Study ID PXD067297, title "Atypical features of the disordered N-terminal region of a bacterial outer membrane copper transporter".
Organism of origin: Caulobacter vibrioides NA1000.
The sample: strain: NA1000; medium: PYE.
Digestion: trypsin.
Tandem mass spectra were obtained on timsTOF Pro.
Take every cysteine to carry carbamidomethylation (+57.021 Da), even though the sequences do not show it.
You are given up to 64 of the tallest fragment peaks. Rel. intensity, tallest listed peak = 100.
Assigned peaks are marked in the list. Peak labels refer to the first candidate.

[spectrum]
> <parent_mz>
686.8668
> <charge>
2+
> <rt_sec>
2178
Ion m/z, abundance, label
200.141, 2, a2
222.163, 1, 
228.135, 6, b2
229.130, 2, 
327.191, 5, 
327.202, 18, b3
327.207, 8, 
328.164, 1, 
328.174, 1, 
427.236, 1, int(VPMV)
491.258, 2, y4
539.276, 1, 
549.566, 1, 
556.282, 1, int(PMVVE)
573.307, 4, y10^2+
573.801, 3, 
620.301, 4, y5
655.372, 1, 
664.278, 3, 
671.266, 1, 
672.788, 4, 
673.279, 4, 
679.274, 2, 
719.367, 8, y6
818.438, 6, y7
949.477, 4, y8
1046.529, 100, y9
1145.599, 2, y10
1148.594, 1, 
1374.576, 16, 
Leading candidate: NLVPMVVEQTSR
Posterior probability: 99%
Chemical formula: C58H101N17O19S
Monoisotopic mass: 1371.7180 Da
Explained intensity: 74%
Neutral mass: 1371.719 Da
Specificity: one end was not made by the enzyme
Residues whose order the peaks leave open: N1-L2, Q9-R12